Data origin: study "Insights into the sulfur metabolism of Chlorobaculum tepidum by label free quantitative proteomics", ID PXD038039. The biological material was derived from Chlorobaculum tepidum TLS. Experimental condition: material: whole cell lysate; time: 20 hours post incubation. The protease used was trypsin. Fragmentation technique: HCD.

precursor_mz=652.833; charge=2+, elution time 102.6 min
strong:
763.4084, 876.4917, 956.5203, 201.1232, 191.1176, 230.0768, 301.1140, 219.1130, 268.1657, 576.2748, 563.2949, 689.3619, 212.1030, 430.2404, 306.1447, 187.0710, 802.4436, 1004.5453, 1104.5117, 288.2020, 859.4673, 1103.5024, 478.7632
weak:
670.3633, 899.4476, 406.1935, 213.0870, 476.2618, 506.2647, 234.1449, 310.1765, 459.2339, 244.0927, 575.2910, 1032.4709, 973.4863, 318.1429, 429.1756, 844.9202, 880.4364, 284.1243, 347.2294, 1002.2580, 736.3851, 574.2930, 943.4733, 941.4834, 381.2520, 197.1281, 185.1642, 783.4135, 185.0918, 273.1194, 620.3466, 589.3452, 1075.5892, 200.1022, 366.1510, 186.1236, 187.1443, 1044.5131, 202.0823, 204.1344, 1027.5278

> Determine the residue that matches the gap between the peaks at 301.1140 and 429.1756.
Peak-to-peak difference 128.0616; matches glutamine (Q), residue mass 128.0586.

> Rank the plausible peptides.
NDAQISLSPGFR [0.99]

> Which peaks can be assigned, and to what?
y7 = 763.4084; y8 = 876.4917; b2 = 230.0768; b3 = 301.1140; y5 = 563.2949; y8-NH3++ = 430.2404; y9 = 1004.5453; y8-NH3 = 859.4673; y4 = 476.2618; y4-NH3 = 459.2339; b4 = 429.1756; a3 = 273.1194; y10 = 1075.5892; a2 = 202.0823

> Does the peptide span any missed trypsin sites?
No missed sites.